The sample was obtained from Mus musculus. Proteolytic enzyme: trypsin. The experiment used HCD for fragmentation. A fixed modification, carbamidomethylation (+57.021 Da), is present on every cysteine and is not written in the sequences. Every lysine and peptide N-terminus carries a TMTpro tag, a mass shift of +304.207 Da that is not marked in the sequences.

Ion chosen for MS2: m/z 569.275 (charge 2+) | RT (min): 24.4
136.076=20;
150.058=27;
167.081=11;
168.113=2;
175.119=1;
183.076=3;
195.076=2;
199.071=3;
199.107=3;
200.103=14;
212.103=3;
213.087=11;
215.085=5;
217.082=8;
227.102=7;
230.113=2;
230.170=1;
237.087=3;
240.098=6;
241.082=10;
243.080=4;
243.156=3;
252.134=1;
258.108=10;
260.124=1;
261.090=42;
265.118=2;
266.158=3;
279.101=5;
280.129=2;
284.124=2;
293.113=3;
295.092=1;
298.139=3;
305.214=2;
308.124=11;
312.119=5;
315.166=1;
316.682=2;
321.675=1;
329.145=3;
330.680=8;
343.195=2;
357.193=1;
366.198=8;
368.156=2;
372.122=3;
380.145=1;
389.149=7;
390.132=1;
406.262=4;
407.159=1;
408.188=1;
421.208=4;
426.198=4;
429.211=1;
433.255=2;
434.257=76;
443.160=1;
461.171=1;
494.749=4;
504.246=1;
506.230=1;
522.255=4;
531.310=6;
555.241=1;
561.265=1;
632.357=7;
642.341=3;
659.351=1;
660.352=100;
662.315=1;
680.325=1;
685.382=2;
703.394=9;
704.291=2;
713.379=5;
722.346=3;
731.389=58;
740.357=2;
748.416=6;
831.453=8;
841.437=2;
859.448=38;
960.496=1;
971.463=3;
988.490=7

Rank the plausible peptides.
EPEAQEM - 0.99

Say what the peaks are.
y1 150.06
y2 279.10
y3 407.16
y6 704.29
b1 434.26
b2 531.31
b3 660.35
b4 731.39
b5 859.45
b6 988.49
y2-H2O 261.09
y3-H2O 389.15
y3-NH3 390.13
y4-NH3 461.17
b3-H2O 642.34
b4-H2O 713.38
b5-H2O 841.44
b6-NH3 971.46
a1 406.26
a3 632.36
a4 703.39
a5 831.45
a6 960.50
internal PE-CO 199.11
internal AQ 200.10
internal PE 227.10
internal QE-CO 230.11
internal QE-H2O 240.10
internal QE 258.11
internal PEA-H2O 280.13
internal PEA 298.14
internal EAQ 329.15
internal PEAQ 426.20
internal PEAQE 555.24
tag ion 305.21